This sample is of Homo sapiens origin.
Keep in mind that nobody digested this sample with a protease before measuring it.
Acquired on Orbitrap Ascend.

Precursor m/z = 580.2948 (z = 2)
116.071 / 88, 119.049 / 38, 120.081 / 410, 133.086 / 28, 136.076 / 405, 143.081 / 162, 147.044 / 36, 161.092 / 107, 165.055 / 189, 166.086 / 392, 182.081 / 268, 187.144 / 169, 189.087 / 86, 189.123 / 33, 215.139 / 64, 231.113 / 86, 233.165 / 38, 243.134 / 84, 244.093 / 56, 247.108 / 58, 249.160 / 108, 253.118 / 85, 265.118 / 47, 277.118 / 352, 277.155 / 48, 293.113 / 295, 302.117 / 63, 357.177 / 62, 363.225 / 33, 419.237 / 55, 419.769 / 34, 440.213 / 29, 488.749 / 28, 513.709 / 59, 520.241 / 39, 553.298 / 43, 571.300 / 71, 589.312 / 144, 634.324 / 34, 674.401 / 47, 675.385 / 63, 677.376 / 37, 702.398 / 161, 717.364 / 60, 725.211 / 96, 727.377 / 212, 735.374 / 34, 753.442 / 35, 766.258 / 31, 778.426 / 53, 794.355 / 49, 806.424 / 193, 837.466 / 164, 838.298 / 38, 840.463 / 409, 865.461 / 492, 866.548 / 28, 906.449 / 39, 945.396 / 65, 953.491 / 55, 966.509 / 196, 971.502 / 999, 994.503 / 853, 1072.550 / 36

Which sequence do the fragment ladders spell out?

A neutral mass of 1158.575 Da follows from the precursor at m/z 580.2948 with charge 2+.

Stepping through the y ions from the C-terminus, beginning from water plus a proton (19.018):
y1 166.086: +147.068 = F
y 727.377: +561.291 = a gap of unknown composition
y 840.463: +113.086 = L/I
y 971.502: +131.039 = M
y 1072.550: +101.048 = T
Interval from the last y ion to the full peptide (MH+): 87.03 = S

b series, N-terminal residue first, counted from a proton (1.007):
b2 189.087: +188.080 = a mass that would fit G + M, or S + T
b 589.312: +400.225 = a gap of unknown composition
b 702.398: +113.086 = L/I
b 865.461: +163.063 = Y
b 994.503: +129.042 = E
Beyond the last b ion, up to the whole peptide (MH+, less water): 147.07 = F

Given the precursor mass, the b ion at 589.312 and the y ion at 727.377 break bonds that are 156.10 apart: R

The peptide comes out as STMLRLYEF, calculated mass 1158.574 Da. The mass differences alone cannot distinguish L from I.

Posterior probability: 0.99
Assigned peaks:
* 166.086 = y1+
* 727.377 = y5+
* 840.463 = y6+
* 971.502 = y7+
* 1072.550 = y8+
* 189.087 = b2+
* 589.312 = b5+
* 702.398 = b6+
* 865.461 = b7+
* 994.503 = b8+
* 277.118 = y2-H2O+
* 953.491 = y7-H2O+
* 302.117 = b3-H2O+
* 488.749 = b8-H2O++
* 161.092 = a2+
* 674.401 = a6+
* 837.466 = a7+
* 966.509 = a8+
* 249.160 = int. LY-CO
* 265.118 = int. YE-CO
* 277.155 = int. LY
* 293.113 = int. YE
* 120.081 = imm(F)
* 136.076 = imm(Y)